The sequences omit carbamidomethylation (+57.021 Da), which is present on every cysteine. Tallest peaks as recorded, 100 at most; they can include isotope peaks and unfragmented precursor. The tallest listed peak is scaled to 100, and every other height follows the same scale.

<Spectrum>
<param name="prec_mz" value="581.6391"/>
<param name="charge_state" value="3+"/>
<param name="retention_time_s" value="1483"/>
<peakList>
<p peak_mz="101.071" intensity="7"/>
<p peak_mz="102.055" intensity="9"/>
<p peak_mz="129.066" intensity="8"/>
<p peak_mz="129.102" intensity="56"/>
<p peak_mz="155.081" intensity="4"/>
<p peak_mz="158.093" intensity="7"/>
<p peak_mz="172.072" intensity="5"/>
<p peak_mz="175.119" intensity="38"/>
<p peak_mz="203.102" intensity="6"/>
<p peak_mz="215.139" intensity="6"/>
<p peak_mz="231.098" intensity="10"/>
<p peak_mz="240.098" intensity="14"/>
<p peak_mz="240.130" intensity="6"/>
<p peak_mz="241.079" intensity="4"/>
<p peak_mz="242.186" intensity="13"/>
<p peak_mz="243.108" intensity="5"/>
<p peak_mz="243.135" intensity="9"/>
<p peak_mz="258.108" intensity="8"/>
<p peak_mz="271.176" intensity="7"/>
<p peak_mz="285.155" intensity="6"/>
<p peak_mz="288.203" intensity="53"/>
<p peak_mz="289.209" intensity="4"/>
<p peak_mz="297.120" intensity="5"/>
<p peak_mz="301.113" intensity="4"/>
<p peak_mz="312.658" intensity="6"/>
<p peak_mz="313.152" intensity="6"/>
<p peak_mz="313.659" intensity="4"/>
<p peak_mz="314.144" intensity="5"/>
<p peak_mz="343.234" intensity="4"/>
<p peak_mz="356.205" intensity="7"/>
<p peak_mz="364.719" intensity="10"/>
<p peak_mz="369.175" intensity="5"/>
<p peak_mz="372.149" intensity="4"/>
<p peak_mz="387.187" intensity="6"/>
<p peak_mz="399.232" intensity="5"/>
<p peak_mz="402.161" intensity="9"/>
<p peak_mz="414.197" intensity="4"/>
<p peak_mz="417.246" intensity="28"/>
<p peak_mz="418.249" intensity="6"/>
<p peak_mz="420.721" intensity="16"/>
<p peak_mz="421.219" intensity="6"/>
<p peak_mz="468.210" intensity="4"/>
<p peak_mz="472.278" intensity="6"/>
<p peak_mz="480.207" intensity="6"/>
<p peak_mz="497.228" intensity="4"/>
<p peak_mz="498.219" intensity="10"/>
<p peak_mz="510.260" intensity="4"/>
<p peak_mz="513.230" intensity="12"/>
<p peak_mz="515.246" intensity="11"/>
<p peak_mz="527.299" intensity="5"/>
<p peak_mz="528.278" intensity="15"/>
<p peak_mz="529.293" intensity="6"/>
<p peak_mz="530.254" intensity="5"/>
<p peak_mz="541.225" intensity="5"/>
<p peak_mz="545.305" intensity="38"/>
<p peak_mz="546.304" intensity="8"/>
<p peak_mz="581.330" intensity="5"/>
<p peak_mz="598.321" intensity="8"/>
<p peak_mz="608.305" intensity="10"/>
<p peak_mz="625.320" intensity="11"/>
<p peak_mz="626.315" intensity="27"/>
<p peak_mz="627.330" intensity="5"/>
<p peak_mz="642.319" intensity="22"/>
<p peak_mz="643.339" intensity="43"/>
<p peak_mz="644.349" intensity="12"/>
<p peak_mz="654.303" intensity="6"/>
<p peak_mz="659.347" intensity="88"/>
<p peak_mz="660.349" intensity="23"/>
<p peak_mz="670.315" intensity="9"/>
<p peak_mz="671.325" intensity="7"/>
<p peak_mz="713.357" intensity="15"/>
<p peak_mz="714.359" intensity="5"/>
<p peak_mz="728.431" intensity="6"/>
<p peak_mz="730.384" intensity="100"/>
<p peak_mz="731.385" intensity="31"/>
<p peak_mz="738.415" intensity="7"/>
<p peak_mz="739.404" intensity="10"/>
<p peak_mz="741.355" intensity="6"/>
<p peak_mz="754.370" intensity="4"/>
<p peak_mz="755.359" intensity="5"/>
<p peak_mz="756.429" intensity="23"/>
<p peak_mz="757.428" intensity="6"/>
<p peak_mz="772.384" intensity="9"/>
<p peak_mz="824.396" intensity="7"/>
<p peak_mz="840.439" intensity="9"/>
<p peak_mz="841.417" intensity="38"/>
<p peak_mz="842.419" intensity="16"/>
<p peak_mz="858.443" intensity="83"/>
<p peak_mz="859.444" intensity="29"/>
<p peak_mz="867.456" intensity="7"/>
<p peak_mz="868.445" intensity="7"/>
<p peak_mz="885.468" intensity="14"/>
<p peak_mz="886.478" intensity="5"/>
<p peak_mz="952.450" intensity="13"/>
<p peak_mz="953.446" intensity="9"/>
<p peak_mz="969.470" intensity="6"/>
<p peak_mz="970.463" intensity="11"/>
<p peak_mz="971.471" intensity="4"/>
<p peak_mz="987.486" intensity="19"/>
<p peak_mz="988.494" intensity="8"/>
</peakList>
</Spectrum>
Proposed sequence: IKTEGNLEQANQELR
Reliability: confident
Molecular formula: C72H123N23O27
Calculated mass: 1741.8959 Da
Precursor mass error: -0.2 ppm
Matched intensity: 76%
Backbone bonds with an ion: 13 of 14
Neutral mass: 1741.895 Da
Stretches of unproven order: I1-K2
Labelled peaks: immonium Q 101.07, immonium E 102.06, y1-NH3 158.09, int GN 172.07, y1 175.12, int TE-CO 203.10, int LE-CO 215.14, int TE 231.10, int EQ-H2O 240.10, b2 242.19, int NQ 243.11, int LE 243.14, int EQ 258.11, y2-NH3 271.18, int GNL 285.16, y2 288.20, y2 iso1 289.21, int EGN 301.11, int QAN 314.14, b3 343.23, int NQE 372.15, y3-H2O 399.23, int TEGN 402.16, int EGNL 414.20, y3 417.25, y3 iso1 418.25, y7-H2O^2 420.72, y7-H2O^2 iso1 421.22, b4 472.28, y4-NH3 528.28, b5 529.29, y4 545.31, y4 iso1 546.30, b6-NH3 626.32, y5-NH3 642.32, b6 643.34, y5 659.35, y5 iso1 660.35, y6-NH3 713.36, y6-NH3 iso1 714.36, a7 728.43, y6 730.38, y6 iso1 731.39, b7-H2O 738.42, b7-NH3 739.40, b7 756.43, b7 iso1 757.43, y7-H2O 840.44, y7-NH3 841.42, y7-NH3 iso1 842.42, y7 858.44, y7 iso1 859.44, b8-H2O 867.46, b8-NH3 868.45, b8 885.47, b8 iso1 886.48, y8-H2O 969.47, y8-NH3 970.46, y8-NH3 iso1 971.47, y8 987.49, y8 iso1 988.49

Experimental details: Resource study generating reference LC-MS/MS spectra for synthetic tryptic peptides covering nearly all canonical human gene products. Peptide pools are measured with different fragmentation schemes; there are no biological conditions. Recorded for this sample: run type: standard. The peptide ions were fragmented by HCD. Sample: chemically synthesised peptides.